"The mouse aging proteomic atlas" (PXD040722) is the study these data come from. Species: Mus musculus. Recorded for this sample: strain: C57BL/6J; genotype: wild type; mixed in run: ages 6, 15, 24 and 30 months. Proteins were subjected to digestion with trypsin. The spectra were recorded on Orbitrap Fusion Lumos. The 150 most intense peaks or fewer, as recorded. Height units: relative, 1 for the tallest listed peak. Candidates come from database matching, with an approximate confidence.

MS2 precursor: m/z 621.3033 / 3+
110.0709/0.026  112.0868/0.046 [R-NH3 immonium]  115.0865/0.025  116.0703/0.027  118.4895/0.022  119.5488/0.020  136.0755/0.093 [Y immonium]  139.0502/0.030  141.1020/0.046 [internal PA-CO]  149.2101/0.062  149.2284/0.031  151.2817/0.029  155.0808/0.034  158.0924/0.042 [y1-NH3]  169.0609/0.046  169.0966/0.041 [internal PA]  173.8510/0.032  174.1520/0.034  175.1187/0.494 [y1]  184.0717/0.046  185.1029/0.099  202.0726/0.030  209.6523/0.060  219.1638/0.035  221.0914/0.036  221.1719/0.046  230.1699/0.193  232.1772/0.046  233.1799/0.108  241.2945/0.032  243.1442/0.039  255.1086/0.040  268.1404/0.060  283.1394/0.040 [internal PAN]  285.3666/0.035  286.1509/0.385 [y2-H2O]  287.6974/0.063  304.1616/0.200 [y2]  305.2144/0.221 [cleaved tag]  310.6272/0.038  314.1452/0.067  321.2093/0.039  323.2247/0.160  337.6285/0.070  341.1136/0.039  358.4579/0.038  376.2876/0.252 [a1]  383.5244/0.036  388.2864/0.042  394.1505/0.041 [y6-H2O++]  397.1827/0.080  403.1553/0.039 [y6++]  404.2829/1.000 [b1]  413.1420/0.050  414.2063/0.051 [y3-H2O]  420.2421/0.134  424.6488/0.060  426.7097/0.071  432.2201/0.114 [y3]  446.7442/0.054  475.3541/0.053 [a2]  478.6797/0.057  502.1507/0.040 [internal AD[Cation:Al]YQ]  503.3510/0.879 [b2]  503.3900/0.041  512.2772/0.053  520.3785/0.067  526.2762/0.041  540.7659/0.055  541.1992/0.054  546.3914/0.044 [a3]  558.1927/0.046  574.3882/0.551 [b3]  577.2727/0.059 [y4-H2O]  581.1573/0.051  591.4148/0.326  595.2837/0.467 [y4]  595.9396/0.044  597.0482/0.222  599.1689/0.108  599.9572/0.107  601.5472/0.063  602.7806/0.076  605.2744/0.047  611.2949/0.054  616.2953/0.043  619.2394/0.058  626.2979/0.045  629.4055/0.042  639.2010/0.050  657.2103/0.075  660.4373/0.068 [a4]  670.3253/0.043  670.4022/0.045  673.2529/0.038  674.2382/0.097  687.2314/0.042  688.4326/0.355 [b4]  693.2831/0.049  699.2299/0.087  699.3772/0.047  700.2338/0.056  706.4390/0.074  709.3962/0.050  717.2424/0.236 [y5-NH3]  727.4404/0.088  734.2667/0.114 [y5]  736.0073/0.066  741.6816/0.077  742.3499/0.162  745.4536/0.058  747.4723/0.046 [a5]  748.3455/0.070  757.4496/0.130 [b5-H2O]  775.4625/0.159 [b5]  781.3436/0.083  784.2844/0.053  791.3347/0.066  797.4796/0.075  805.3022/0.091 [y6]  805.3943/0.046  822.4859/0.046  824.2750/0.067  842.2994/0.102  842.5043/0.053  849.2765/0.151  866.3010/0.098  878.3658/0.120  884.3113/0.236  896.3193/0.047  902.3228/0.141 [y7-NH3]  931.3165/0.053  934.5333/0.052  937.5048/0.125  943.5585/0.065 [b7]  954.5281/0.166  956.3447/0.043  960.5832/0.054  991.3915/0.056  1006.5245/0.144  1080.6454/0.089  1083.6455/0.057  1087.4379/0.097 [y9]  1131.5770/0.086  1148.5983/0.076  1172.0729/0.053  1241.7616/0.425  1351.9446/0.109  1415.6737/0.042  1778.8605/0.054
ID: [TMTpro]-VVANSPANADYQER plus an aluminium ion in place of three protons (+23.958 Da), site not determined
P(correct): 90%
Precursor neutral mass: 1860.888 Da